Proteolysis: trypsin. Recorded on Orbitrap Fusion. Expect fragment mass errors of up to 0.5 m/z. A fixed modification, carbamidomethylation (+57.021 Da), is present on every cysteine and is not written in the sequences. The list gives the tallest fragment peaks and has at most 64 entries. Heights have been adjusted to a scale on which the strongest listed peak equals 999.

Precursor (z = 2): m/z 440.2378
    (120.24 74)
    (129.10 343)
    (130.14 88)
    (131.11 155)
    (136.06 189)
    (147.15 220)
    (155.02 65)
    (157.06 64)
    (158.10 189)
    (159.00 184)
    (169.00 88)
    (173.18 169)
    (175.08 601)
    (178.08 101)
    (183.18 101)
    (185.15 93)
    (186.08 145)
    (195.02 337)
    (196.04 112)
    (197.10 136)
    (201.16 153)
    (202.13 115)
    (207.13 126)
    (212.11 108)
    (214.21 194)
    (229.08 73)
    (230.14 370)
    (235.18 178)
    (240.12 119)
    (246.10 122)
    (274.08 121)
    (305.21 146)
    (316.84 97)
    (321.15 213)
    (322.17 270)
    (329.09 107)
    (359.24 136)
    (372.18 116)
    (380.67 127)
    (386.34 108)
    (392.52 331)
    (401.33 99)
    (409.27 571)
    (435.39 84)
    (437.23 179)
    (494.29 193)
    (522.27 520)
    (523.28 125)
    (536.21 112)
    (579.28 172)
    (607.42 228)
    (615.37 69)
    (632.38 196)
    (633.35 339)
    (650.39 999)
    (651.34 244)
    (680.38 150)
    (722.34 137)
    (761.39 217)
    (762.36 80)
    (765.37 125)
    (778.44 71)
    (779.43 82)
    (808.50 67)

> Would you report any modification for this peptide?
Nope.

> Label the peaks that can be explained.
175.08 y1, 322.17 y2, 409.27 y3, 522.27 y4, 650.39 y5, 778.44 y6, 230.14 b2, 157.06 y1-H2O, 158.10 y1-NH3, 632.38 y5-H2O, 633.35 y5-NH3, 761.39 y6-NH3, 212.11 b2-H2O, 120.24 F immonium, 523.28 y4 isotope, 651.34 y5 isotope, 762.36 y6-NH3 isotope

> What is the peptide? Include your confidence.
TQQISFR
Certainty: very high, 99%
Also possible: none in contention

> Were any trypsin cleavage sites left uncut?
No.